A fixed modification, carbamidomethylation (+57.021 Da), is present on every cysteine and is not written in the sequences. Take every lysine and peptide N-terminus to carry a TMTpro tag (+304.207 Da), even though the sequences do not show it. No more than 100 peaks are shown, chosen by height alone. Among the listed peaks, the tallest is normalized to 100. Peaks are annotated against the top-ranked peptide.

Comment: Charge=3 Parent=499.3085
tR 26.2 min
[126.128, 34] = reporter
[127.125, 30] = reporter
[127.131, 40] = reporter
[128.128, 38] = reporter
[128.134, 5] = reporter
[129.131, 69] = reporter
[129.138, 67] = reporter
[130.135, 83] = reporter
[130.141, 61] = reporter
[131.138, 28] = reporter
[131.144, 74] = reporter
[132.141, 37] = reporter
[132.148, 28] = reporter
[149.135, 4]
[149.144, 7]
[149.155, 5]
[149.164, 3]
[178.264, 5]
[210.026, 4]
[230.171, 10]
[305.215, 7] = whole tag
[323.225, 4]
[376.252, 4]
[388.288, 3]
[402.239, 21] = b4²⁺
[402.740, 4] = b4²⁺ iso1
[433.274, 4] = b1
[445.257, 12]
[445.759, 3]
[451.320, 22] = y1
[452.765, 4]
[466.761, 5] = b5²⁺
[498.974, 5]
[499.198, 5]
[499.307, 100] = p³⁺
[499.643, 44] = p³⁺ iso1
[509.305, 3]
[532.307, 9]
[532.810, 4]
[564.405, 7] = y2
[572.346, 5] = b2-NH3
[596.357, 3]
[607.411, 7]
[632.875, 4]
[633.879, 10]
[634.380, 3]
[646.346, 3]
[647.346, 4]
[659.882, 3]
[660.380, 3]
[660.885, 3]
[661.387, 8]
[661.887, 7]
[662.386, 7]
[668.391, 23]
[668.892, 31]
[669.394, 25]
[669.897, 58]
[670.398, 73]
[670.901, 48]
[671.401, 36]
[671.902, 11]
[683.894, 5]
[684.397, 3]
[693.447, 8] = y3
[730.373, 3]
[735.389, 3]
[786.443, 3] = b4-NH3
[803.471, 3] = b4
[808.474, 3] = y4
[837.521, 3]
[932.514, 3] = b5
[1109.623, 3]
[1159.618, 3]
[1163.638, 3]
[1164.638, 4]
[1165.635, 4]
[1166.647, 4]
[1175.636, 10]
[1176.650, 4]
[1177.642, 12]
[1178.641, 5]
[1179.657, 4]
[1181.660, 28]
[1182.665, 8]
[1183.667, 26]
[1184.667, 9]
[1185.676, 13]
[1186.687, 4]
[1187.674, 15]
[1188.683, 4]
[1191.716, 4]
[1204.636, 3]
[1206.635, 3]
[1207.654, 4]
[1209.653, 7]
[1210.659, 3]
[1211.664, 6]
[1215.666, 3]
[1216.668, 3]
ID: QRVDELK
Est. probability: 90%
Theoretical neutral mass: 1494.9015 Da
Precursor mass error: +1.4 ppm
Cleavages seen: 5 of 6
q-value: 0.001
Measured neutral mass: 1494.904 Da

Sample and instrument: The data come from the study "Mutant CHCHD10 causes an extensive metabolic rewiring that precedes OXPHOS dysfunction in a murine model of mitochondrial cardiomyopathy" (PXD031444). The sample was taken from Mus musculus. Conditions of this sample: material: heart. The proteins had been digested by trypsin. The instrument was Orbitrap Fusion Lumos, and the fragmentation method was HCD.